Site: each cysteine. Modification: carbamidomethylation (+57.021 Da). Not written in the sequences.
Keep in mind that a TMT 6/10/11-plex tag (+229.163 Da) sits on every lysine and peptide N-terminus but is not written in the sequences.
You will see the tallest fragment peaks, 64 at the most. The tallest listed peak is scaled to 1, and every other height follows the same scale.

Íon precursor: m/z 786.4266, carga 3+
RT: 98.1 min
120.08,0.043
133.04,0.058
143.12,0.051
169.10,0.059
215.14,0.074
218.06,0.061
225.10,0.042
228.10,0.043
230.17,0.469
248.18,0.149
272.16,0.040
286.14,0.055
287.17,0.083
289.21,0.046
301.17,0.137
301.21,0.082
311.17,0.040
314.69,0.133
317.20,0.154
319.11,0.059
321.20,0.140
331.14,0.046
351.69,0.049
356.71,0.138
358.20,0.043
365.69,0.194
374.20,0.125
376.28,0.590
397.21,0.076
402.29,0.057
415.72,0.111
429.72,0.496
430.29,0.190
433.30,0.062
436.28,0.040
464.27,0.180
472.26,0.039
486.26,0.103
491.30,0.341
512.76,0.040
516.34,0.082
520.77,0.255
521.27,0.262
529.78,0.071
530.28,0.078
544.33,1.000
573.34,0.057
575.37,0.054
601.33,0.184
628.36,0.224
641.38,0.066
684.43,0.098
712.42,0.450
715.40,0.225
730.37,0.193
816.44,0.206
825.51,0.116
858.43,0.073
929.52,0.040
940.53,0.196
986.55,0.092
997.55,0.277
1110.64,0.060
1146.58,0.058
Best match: SLNPALDGLTCGLTSHDK, 0.99
Formula: C95[13C]8H171N25[15N]2O33S
Calculated monoisotopic mass: 2356.2462 Da
Precursor mass error: +5.0 ppm
Matched intensity: 62%
Cleavages seen: 17 of 17
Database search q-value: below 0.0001
Protein match: WD repeat-containing protein 47 (Wdr47, Q8CGF6)
Position in protein: 312-329
Species: Mus musculus
Measured neutral mass: 2356.258 Da
Residues the ladder does not order: none
Matched peaks: 133.04 [immonium C(cam)] | 169.10 [internal PA] | 215.14 [internal LT] | 218.06 [internal CG] | 225.10 [internal SH] | 230.17 [cleaved tag] | 272.16 [internal GLT] | 286.14 [internal LDG] | 289.21 [a1] | 314.69 [y3²⁺] | 317.20 [b1] | 319.11 [internal TCG] | 331.14 [internal CGL] | 358.20 [y4²⁺] | 376.28 [y1] | 397.21 [internal PALD] | 402.29 [a2] | 430.29 [b2] | 491.30 [y2] | 516.34 [a3] | 544.33 [b3] | 628.36 [y3] | 641.38 [b4] | 684.43 [a5] | 712.42 [b5] | 715.40 [y4] | 816.44 [y5] | 825.51 [b6] | 929.52 [y6] | 940.53 [b7] | 986.55 [y7] | 997.55 [b8] | 1110.64 [b9] | 1146.58 [y8]

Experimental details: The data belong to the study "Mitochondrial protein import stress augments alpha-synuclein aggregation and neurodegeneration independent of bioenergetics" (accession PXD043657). Organism(s): Mus musculus. Experimental condition: material: spinal cord, Triton X-100 insoluble fraction; extract: 0.5% Triton X-100 insoluble fraction. Digestion: trypsin. MS instrument: Orbitrap Fusion Lumos.